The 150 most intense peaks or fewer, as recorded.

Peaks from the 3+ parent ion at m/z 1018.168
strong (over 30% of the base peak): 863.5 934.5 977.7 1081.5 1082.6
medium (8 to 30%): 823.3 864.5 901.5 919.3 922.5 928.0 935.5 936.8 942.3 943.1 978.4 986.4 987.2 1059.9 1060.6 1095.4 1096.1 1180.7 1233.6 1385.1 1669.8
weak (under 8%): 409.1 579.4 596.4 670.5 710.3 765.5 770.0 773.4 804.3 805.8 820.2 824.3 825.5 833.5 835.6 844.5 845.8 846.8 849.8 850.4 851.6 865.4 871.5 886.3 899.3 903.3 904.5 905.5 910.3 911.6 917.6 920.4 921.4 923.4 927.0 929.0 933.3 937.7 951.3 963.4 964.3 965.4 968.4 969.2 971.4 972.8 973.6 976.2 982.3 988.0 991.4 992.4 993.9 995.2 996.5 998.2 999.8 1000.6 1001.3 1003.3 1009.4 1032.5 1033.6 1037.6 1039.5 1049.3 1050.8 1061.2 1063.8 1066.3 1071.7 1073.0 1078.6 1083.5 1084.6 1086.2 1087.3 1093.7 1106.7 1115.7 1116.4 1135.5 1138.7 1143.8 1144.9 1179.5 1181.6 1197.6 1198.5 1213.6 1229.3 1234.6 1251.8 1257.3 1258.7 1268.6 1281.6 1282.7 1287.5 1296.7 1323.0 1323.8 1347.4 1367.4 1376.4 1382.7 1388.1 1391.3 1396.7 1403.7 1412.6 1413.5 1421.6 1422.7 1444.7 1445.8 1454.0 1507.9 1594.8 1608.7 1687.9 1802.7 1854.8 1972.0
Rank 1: [+57.0215]-LNPDVNLVDTLNGGEYTVFAPTNAAFDK
ID confidence: toss-up, 60%
Other contenders: LNPD[+57.0215]VNLVDTLNGGEYTVFAPTNAAFDK - long shot, 5%
Neutral mass: 3051.482 Da
Assignments, assuming the first:
b(18)-H2O^2	977.7
y(10)	1081.5
y(8)	863.5
y(9)	934.5
y(10)+i	1082.6
b(20)^2	1095.4
b(17)-H2O^2	928.0
y(8)+i	864.5
b(18)^2	986.4
b(19)^2	1059.9
y(9)+i	935.5
b(8)	922.5
b(17)^2	936.8
y(26)^2	1385.1
y(11)	1180.7
b(7)	823.3
y(17)^2	901.5
y(16)-H2O	1669.8
b(11)-H2O	1233.6
y(12)	1281.6
b(8)+i	923.4
b(8)-NH3	905.5
b(15)	1608.7
y(12)+i	1282.7
b(5)	596.4
b(6)	710.3
b(13)	1422.7
y(11)+i	1181.6
b(7)+i	824.3
b(10)	1138.7
y(13)	1444.7
y(16)^2	844.5
b(18)	1972.0
y(3)	409.1

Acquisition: Sample source (organism): Mycobacterium tuberculosis variant bovis BCG. Sample details: strain: BCG; material: membrane vesicles; extract: SDS-PAGE in-gel tryptic digest. Digestion enzyme: trypsin. MS/MS acquired on LTQ Orbitrap Velos Pro. MS2 resolution: low (0.5 m/z tolerance).